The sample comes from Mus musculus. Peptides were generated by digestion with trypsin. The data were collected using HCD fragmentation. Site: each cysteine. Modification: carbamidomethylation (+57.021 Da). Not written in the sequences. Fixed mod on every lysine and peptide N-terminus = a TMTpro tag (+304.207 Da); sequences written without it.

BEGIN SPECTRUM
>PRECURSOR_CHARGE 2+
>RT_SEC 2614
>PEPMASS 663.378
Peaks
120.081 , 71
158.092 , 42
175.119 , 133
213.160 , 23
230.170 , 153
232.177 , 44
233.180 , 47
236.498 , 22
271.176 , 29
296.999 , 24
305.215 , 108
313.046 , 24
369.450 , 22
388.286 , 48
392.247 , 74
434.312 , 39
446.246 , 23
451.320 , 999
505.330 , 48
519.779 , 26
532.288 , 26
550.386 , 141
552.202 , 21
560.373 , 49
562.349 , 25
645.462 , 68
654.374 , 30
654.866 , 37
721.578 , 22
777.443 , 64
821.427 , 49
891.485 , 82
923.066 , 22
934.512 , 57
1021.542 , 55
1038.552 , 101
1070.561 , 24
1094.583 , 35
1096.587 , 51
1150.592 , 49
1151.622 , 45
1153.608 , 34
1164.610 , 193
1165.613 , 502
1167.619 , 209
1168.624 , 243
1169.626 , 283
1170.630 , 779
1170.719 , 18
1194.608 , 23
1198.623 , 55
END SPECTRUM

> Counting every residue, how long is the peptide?
Residues: 9.

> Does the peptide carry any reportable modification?
No, none.

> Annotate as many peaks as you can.
120.081 is immonium F, 158.092 is y1-NH3+, 175.119 is y1+, 271.176 is y2-NH3+, 305.215 is intact tag, 392.247 is b1+, 505.330 is b2+, 532.288 is y4-NH3+, 562.349 is b3+, 654.374 is precursor-H2O++, 654.866 is precursor-NH3++, 777.443 is b5+, 821.427 is y7+, 891.485 is b6+, 934.512 is y8+, 1038.552 is b7+

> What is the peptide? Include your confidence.
SIGTNNFLR [near certain, 99%]

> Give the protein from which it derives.
Mitochondrial proton/calcium exchanger protein (Letm1, Q9Z2I0), residues 336 to 344.

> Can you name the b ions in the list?
b1, b2, b3, b5, b6 and b7.

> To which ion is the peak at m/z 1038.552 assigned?
That peak, m/z 1038.552, is b7+: the first 7 residues (SIGTNNF), charge 1+.

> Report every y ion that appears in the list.
y1, y7 and y8.